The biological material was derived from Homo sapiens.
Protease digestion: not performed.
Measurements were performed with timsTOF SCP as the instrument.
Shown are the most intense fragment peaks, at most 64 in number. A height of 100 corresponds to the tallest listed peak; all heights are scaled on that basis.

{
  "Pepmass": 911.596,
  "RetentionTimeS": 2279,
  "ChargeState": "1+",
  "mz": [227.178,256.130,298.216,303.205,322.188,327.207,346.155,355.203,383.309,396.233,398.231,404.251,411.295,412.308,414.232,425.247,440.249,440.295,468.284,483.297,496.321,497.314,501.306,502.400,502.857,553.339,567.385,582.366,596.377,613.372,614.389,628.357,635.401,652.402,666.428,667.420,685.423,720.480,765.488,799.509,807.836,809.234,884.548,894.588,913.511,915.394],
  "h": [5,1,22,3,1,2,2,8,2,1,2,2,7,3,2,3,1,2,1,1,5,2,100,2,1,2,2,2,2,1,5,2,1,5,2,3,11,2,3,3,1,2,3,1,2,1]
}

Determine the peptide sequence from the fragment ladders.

The precursor has m/z 911.596 and charge 1+, which gives a neutral mass of 910.589 Da.

y fragments, read from the C-terminus, starting with one water and one proton (19.018):
y? 303.205: +284.187 = a gap that could be K + R
y? 404.251: +101.046 = T
y? 501.306: +97.055 = P
y? 614.389: +113.083 = L/I
y? 685.423: +71.034 = A
MH+ minus the last y ion: 226.17 = perhaps L/I + L/I

b series read N-terminus first; origin at a proton (1.007):
b2 227.178: +226.171 = perhaps L/I + L/I
b3 298.216: +71.038 = A
b4 411.295: +113.079 = L/I
b? 666.428: +255.133 = a stretch of undetermined residues
b? 765.488: +99.060 = V
Taking water and the last b ion from MH+ leaves 128.10 = K

Between the cleavages of b 666.428 and y 303.205, by the precursor mass: 57.03 = G

Putting the steps together: <gap 226.171>ALPTGVK. This is not a full sequence. L stands for leucine or isoleucine, which have the same mass.

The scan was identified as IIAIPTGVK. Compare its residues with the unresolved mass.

II weighs 226.168, for the gap of 226.171.
Total: 910.585 Da calculated, 910.589 Da from the precursor.

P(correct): 0.99
Identified fragments: 227.178 b2; 256.130 internal-PTG; 298.216 b3; 303.205 y3; 355.203 internal-PTGV; 383.309 a4; 404.251 y4; 411.295 b4; 483.297 y5-H2O; 501.306 y5; 596.377 y6-H2O; 614.389 y6; 666.428 b7; 667.420 y7-H2O; 685.423 y7; 765.488 b8; 894.588 prec-NH3